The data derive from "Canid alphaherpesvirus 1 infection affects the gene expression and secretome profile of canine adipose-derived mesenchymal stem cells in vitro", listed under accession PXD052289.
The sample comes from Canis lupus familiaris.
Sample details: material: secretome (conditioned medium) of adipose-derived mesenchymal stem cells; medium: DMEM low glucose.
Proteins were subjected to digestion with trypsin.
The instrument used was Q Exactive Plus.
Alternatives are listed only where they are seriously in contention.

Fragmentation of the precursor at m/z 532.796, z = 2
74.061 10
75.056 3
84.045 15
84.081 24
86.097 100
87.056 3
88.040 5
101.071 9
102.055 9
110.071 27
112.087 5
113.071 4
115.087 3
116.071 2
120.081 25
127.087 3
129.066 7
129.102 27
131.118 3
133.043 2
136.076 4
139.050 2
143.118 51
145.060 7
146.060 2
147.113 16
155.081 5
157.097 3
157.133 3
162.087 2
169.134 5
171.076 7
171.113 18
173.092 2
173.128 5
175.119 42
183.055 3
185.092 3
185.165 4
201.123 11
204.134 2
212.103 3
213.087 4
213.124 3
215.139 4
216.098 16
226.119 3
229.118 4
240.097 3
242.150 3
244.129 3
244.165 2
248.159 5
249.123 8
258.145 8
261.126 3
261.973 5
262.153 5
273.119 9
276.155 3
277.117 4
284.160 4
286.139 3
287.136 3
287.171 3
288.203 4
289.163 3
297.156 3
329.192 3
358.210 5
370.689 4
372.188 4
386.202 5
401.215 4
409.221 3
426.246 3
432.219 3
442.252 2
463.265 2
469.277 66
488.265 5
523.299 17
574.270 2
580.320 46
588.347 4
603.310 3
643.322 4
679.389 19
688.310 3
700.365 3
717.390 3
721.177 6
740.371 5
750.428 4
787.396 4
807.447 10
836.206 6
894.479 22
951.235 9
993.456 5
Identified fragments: 175.119: y1; 329.192: y3; 426.246: y4; 523.299: y5; 580.320: y6; 679.389: y7; 750.428: y8; 807.447: y9; 894.479: y10; 171.113: b2; 258.145: b3; 386.202: b5; 409.221: y4-NH3; 297.156: b4-H2O; 143.118: a2; 358.210: a5; 216.098: internal SGA; 86.097: L/I immonium; 112.087: R-NH3 immonium
Call: GISGAVGPPGPR (near certain)
Mods: none; Molecular formula: C46H77N15O14; Intensity explained: 43%; Bond coverage: 9 of 11; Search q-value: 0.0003; Protein: Collagen alpha-1(XII) chain (COL12A1, A0A8I3NL35); Location: 2769-2780; Protein's organism: Canis lupus; Residues the ladder does not order: G1-I2, G10-P11